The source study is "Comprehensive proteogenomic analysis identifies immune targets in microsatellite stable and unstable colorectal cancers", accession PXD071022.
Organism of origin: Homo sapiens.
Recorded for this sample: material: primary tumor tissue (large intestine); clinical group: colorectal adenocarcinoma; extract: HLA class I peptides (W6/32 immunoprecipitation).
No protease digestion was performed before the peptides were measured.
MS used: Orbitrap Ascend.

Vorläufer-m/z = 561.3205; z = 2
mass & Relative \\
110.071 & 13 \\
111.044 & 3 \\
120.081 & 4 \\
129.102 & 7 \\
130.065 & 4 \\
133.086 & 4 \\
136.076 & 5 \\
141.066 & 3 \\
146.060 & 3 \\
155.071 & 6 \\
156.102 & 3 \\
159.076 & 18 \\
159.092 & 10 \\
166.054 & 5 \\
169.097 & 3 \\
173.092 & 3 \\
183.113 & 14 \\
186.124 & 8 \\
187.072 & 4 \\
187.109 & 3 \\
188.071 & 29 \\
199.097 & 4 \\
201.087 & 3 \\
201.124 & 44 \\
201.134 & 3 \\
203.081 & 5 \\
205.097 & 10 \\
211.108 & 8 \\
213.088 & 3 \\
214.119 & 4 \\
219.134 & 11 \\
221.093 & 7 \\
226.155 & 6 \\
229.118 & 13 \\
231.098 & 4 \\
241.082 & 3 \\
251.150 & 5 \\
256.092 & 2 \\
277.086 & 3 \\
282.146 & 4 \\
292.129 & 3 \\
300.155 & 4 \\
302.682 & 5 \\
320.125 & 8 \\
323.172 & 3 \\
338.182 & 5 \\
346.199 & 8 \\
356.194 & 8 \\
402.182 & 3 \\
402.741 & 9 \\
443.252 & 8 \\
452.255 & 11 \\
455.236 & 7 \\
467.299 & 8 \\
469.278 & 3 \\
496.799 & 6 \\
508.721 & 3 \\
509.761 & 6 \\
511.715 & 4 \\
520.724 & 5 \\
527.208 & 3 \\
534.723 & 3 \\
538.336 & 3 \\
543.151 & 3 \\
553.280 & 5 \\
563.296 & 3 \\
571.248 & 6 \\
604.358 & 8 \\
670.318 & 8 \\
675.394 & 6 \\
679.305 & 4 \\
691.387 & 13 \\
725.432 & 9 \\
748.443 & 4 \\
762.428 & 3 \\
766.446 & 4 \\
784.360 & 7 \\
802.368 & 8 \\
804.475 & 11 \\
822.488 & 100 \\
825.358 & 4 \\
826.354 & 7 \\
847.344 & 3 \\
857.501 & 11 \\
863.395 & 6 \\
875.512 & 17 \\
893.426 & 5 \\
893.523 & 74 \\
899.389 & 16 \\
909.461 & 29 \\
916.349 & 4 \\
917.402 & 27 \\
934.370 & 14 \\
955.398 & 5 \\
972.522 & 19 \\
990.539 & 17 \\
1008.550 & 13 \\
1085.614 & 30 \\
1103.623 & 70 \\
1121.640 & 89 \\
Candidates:
1. EVAPKQLHSL (99%)
Modified residues: none
Monoisotopic mass: 1120.6241 Da
Precursor mass error: +2.1 ppm
Cleavages seen: 8 of 9
Observed mass: 1120.626 Da
Residues the ladder does not order: K5-Q6
Peak assignments:
  219.134 y2
  356.194 y3
  469.278 y4
  725.432 y6
  822.488 y7
  893.523 y8
  496.799 y9²⁺
  229.118 b2
  300.155 b3
  766.446 b7
  452.255 b8²⁺
  990.539 b9
  338.182 y3-H2O
  804.475 y7-H2O
  402.741 y7-H2O²⁺
  875.512 y8-H2O
  211.108 b2-H2O
  282.146 b3-H2O
  748.443 b7-H2O
  443.252 b8-H2O²⁺
  972.522 b9-H2O
  201.124 a2
  1121.640 precursor
  467.299 PKQL internal
  604.358 PKQLH internal
  691.387 PKQLHS internal
  110.071 immonium H